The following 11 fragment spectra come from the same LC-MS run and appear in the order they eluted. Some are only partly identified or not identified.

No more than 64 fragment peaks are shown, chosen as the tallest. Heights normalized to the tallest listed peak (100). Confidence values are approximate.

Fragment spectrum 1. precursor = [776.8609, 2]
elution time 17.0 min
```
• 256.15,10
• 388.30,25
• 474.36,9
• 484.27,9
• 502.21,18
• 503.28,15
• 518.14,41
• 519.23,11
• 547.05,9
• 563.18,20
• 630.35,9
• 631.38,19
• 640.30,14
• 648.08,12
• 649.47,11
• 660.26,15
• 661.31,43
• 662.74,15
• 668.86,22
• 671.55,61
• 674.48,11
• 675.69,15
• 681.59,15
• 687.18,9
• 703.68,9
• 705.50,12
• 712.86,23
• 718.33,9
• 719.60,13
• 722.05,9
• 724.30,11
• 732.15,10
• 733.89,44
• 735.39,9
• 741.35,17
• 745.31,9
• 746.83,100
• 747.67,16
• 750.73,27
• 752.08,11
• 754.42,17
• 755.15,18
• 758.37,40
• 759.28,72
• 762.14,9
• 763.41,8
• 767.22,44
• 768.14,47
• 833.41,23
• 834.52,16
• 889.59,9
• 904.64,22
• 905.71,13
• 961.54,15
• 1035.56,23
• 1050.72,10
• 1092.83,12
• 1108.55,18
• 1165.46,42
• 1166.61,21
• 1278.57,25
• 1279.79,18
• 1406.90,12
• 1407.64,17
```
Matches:
  (cam)-SEEDMKGSEDLKK, 0.70
  anything else, 0.30
Ion assignments:
* 388.30 = y3 +LKK
* 904.64 = y8
* 1035.56 = y9 +M
* 518.14 = b4
* 1165.46 = b10
* 1278.57 = b11 +L
* 256.15 = b2-18
* 759.28 = b6-18
* 768.14 = p-18^2
* 519.23 = b4 isotope
* 905.71 = y8 isotope
* 1166.61 = b10 isotope

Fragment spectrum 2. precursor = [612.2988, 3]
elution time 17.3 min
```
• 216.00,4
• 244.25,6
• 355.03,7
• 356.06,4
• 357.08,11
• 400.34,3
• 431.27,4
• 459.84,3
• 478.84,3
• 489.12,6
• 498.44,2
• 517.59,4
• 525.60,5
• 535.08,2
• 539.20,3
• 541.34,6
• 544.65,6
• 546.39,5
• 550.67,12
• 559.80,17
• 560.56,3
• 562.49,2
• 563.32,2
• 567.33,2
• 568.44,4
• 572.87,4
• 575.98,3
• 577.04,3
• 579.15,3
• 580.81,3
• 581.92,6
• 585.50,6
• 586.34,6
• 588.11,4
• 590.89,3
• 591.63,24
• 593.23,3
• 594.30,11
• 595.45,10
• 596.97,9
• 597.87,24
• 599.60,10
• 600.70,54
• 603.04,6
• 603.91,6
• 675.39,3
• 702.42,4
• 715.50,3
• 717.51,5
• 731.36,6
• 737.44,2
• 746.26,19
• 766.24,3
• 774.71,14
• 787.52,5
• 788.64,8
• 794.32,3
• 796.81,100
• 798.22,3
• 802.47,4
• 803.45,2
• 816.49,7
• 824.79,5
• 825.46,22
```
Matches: no reliable match

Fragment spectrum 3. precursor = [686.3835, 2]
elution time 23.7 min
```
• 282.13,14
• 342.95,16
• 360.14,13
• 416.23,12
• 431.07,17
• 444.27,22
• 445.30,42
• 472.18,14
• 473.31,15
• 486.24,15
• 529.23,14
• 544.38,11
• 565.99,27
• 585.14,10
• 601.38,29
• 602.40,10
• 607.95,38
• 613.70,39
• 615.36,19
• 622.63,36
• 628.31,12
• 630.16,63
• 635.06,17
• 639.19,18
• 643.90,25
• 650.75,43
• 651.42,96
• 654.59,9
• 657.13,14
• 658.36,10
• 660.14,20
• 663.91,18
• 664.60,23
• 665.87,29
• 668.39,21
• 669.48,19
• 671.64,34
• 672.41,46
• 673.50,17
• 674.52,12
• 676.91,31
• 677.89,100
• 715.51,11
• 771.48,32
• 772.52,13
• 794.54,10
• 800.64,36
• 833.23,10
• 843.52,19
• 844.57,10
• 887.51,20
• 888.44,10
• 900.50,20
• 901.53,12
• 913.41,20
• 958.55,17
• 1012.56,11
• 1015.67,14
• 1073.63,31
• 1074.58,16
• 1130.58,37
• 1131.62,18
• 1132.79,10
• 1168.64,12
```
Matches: not identified

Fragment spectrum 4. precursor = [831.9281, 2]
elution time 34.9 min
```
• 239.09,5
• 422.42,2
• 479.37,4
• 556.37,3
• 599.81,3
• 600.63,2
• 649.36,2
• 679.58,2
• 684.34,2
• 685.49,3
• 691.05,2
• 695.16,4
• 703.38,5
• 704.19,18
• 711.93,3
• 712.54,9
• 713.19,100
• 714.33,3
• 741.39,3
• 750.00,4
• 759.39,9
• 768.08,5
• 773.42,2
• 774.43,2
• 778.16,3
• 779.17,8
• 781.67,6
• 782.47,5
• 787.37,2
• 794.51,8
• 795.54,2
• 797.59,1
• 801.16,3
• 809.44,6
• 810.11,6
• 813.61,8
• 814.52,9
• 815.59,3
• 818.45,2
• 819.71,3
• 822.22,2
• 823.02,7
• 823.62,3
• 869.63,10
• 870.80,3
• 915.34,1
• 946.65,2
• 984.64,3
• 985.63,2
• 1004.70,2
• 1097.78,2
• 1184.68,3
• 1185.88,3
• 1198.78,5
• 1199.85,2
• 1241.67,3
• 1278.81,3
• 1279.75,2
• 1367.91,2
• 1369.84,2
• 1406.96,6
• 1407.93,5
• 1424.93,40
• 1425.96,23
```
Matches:
  THPETLDKFDK(cam)FK, 0.40
  THPETLDK(cam)FDKFK, 0.25
  THPETLDKFD(cam)KFK, 0.10
  anything else, 0.25
Too few site-determining ions to place the modification firmly.
Ion assignments for the leading candidate:
* 479.37 = y3 +K(cam)FK
* 741.39 = y5 +FD
* 869.63 = y6 +K
* 984.64 = y7 +D
* 1198.78 = y9 +TL
* 1424.93 = y11 +PE
* 713.19 = y11^2
* 781.67 = y12^2 +H
* 239.09 = b2 +TH
* 794.51 = b7
* 1184.68 = b10 +KFD
* 1369.84 = b11 +K(cam)
* 1406.96 = y11-18
* 704.19 = y11-18^2
* 823.02 = p-18^2
* 795.54 = b7 isotope
* 870.80 = y6 isotope
* 985.63 = y7 isotope
* 1185.88 = b10 isotope
* 1199.85 = y9 isotope
* 1425.96 = y11 isotope

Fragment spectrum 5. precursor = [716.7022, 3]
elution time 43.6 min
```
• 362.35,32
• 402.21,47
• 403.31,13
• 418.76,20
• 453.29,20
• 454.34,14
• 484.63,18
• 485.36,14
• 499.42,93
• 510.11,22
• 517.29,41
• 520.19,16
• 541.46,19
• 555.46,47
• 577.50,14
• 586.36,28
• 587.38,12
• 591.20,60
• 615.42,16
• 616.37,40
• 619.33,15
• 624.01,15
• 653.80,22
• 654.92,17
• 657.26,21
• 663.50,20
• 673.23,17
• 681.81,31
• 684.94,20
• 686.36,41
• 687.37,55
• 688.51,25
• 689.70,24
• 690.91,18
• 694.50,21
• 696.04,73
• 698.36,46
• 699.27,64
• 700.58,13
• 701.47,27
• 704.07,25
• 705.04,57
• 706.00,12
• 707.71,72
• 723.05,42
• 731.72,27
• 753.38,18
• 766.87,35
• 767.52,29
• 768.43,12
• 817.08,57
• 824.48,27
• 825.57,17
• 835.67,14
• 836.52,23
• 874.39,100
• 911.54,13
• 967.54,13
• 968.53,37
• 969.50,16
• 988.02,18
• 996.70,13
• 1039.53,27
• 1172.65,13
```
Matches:
  RINMAHLC(cam)IAGSHAVN(deam)GVAR, 0.98
Modified residues: carbamidomethylation on C8 and deamidation on N16
Ion assignments:
* 402.21 = y4
* 517.29 = y5 +N(deam)
* 616.37 = y6 +V
* 687.37 = y7 +A
* 824.48 = y8 +H
* 911.54 = y9 +S
* 968.53 = y10 +G
* 484.63 = y10^2
* 1039.53 = y11 +A
* 520.19 = y11^2
* 996.70 = y19^2
* 586.36 = b5
* 362.35 = b6^2 +H
* 836.52 = b7 +L
* 418.76 = b7^2
* 555.46 = b9^2 +C(cam)I
* 591.20 = b10^2 +A
* 619.33 = b11^2 +G
* 731.72 = b13^2 +SH
* 766.87 = b14^2 +A
* 653.80 = b12-18^2
* 403.31 = y4 isotope
* 587.38 = b5 isotope
* 688.51 = y7 isotope
* 825.57 = y8 isotope
* 969.50 = y10 isotope

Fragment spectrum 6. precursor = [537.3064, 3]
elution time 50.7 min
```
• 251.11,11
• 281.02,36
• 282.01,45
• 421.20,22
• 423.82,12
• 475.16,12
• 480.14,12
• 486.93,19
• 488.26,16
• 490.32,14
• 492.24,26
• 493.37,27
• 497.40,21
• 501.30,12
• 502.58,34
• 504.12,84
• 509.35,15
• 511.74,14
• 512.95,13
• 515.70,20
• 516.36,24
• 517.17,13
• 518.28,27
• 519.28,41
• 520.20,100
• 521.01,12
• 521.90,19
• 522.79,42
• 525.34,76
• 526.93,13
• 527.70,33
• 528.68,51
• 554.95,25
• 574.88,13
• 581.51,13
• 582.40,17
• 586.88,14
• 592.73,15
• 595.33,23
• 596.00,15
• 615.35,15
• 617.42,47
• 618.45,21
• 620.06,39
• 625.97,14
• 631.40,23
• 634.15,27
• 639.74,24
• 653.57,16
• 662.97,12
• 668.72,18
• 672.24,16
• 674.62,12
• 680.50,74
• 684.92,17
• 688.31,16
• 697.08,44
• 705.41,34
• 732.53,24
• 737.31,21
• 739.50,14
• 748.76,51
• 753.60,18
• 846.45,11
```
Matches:
  HLGLPVFNTVK(cam)EAK, 0.50
  HLGLPVFNTVKE(cam)AK, 0.15
  anything else, 0.35
Too few site-determining ions to place the modification firmly.
Ion assignments for the leading candidate:
* 631.40 = y5
* 846.45 = y7 +NT
* 423.82 = y7^2
* 497.40 = y8^2 +F
* 595.33 = y10^2 +PV
* 680.50 = y12^2 +GL
* 251.11 = b2 +HL
* 421.20 = b4 +GL
* 518.28 = b5 +P
* 617.42 = b6 +V
* 697.08 = b12^2
* 490.32 = b9^2 or a5
* 732.53 = y6 or b13^2
* 618.45 = b6 isotope

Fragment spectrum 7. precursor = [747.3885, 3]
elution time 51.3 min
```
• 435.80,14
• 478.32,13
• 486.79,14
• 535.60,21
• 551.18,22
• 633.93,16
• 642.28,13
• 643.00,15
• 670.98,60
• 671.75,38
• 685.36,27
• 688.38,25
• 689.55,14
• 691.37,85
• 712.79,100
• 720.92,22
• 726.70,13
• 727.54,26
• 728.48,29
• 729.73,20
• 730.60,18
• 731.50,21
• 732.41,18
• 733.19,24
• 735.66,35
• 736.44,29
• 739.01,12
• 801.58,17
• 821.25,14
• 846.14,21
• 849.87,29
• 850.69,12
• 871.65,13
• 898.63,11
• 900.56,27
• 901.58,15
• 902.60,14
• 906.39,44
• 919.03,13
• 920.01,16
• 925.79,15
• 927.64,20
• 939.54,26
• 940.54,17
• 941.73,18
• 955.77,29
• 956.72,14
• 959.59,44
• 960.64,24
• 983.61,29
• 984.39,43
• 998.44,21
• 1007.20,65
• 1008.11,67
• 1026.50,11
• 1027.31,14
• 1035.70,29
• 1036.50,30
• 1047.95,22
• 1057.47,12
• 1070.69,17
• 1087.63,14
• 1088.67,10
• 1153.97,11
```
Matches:
  AVC(cam)VLK(cam)GDGPVQGTIHFEQK, 0.40
  (cam)-AVC(cam)VLKGDGPVQGTIHFEQK, 0.20
  AVC(cam)VLKGD(cam)GPVQGTIHFEQK, 0.10
  anything else, 0.30
Too few site-determining ions to place the modification firmly.
Ion assignments for the leading candidate:
* 551.18 = y4
* 688.38 = y5 +H
* 801.58 = y6 +I
* 959.59 = y8 +GT
* 1087.63 = y9 +Q
* 670.98 = y12^2 +GPV
* 906.39 = y16^2
* 955.77 = y17^2 +V
* 1035.70 = y18^2 +C(cam)
* 900.56 = b8
* 919.03 = b17^2
* 983.61 = b18^2 +E
* 939.54 = b9-18
* 728.48 = b6 or y13^2
* 689.55 = y5 isotope
* 901.58 = b8 isotope
* 940.54 = b9-18 isotope
* 960.64 = y8 isotope
* 1088.67 = y9 isotope

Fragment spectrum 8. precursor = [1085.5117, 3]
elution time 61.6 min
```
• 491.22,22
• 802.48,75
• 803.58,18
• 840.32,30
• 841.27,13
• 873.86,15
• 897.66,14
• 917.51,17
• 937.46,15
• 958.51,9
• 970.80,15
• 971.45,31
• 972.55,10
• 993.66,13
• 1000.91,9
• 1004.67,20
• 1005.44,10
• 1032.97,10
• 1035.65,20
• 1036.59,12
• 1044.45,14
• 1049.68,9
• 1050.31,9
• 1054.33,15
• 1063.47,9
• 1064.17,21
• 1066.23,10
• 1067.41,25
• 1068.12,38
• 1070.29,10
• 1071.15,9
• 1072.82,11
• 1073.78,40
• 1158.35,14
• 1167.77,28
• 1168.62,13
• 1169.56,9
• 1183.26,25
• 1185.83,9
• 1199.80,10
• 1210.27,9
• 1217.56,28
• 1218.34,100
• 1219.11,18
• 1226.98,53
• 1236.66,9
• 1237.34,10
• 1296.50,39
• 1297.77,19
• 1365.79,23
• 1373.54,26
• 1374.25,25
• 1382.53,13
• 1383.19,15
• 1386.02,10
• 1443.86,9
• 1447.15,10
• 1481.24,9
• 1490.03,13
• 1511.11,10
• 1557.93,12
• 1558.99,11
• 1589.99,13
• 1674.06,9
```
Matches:
  QFSAN(deam)DKVYTVEKADNFEYSDPVDGSISK, 0.50
  Q(deam)FSANDKVYTVEKADNFEYSDPVDGSISK, 0.20
  anything else, 0.30
Too few site-determining ions to place the modification firmly.
Ion assignments for the leading candidate:
* 491.22 = y5
* 802.48 = y8 +PVD
* 917.51 = y9 +D
* 1004.67 = y10 +S
* 1167.77 = y11 +Y
* 1443.86 = y13 +FE
* 1557.93 = y14 +N
* 1000.91 = y18^2
* 1447.15 = y26^2
* 1054.33 = b9
* 1044.45 = b18^2
* 1226.98 = b21^2 +YSD
* 1382.53 = b24^2 +PVD
* 1511.11 = b27^2 +GSI
* 1236.66 = b11-18
* 897.66 = b16-18^2
* 1035.65 = b18-18^2
* 1218.34 = b21-18^2
* 971.45 = b17-18^2 or b17-17^2
* 1296.50 = y12 or y23^2
* 803.58 = y8 isotope
* 1168.62 = y11 isotope
* 1558.99 = y14 isotope

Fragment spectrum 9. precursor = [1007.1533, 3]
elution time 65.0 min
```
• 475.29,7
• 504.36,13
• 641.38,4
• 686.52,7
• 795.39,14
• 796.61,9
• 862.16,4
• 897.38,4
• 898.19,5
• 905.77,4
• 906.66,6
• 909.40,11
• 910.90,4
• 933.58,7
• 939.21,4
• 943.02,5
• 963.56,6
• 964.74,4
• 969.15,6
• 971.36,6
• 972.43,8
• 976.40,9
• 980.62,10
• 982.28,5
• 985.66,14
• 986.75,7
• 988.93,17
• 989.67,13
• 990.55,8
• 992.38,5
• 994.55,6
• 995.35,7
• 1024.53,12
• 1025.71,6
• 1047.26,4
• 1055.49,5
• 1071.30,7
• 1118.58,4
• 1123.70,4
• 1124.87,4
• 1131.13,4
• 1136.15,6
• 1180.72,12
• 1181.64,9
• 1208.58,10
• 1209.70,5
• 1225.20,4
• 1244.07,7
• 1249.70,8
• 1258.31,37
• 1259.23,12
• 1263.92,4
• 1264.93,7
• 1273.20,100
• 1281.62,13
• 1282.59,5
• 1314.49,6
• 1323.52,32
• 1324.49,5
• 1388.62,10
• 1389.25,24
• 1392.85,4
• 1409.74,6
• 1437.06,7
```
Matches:
  NKMTPSGYTLDQC(cam)IQTGVDNPGHPFIK selected as M+1, 0.50
  NKMTPSGYTLDQ(deam)C(cam)IQTGVDNPGHPFIK, 0.25
  NKMTPSGYTLDQC(cam)IQ(deam)TGVDNPGHPFIK, 0.05
  anything else, 0.20
Ion assignments for the leading candidate:
* 504.36 = y4
* 795.39 = y7 +PGH
* 909.40 = y8 +N
* 1024.53 = y9 +D
* 1123.70 = y10 +V
* 1281.62 = y12 +TG
* 1409.74 = y13 +Q
* 1323.52 = y24^2
* 1388.62 = y25^2 +M
* 475.29 = b4
* 980.62 = b9
* 1208.58 = b11 +LD
* 1055.49 = b19^2
* 1258.31 = b23^2
* 988.93 = b18-18^2
* 1180.72 = y11 or y21^2
* 1025.71 = y9 isotope
* 1209.70 = b11 isotope
* 1282.59 = y12 isotope

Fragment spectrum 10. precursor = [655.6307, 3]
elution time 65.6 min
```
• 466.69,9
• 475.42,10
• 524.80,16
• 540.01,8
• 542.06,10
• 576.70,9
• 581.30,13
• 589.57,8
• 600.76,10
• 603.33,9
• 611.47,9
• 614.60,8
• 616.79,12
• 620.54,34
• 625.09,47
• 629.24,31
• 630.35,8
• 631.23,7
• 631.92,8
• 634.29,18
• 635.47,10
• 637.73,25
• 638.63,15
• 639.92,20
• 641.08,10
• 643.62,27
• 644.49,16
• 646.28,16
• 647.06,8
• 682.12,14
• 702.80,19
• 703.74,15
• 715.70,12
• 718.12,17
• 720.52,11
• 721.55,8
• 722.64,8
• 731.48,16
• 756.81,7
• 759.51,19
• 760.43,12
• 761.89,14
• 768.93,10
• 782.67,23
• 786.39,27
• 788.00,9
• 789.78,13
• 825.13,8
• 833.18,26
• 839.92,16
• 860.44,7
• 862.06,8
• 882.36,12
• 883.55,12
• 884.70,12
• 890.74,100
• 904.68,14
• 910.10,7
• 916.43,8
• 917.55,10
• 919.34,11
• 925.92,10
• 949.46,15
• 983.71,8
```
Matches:
  MAHAMN(deam)EYPDSC(cam)AVLVR, 0.55
  anything else, 0.45
Ion assignments:
* 919.34 = y8
* 917.55 = y16^2
* 949.46 = b8
* 475.42 = b8^2
* 625.09 = b11^2 +PDS
* 789.78 = b14^2 +C(cam)AV
* 629.24 = a6
* 581.30 = b10^2 or y10-18^2
* 786.39 = b7 or y7-18

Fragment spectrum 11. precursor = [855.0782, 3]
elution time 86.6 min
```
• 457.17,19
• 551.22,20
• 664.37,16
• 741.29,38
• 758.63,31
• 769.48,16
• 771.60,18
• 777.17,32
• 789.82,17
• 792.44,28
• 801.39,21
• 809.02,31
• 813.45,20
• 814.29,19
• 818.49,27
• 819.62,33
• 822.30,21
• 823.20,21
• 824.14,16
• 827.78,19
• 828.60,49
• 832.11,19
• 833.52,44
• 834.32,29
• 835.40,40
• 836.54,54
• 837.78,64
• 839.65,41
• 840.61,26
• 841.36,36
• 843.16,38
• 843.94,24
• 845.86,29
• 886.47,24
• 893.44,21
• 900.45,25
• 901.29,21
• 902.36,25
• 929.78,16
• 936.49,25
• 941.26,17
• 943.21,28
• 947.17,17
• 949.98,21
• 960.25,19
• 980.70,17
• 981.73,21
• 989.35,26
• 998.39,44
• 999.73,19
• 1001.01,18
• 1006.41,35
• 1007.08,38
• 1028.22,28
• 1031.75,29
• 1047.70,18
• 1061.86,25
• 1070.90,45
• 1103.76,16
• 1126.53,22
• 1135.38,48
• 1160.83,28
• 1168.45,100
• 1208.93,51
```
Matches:
  RIEGGSSNVFSMFEQ(deam)TQIQEFK, 0.85
  RIEGGSSNVFSMFEQTQIQEFK selected as M+1, 0.05
The 1 Da shift has two readings: isotope or deamidation.
Modified residues: deamidation on Q15
Ion assignments for the leading candidate:
* 551.22 = y4
* 664.37 = y5 +I
* 792.44 = y6 +Q
* 893.44 = y7 +T
* 758.63 = y12^2
* 801.39 = b8
* 900.45 = b9 +V
* 1047.70 = b10 +F
* 771.60 = b14^2
* 886.47 = b16^2 +Q(deam)T
* 1007.08 = b18^2 +QI
* 1070.90 = b19^2 +Q
* 1135.38 = b20^2 +E
* 1208.93 = b21^2 +F

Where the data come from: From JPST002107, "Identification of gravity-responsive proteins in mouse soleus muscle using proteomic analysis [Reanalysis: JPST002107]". Species: Mus musculus. Enzyme: trypsin. Instrument = LTQ Orbitrap Elite; fragmentation = CID. The fragment scans are low resolution (about ±0.5 m/z).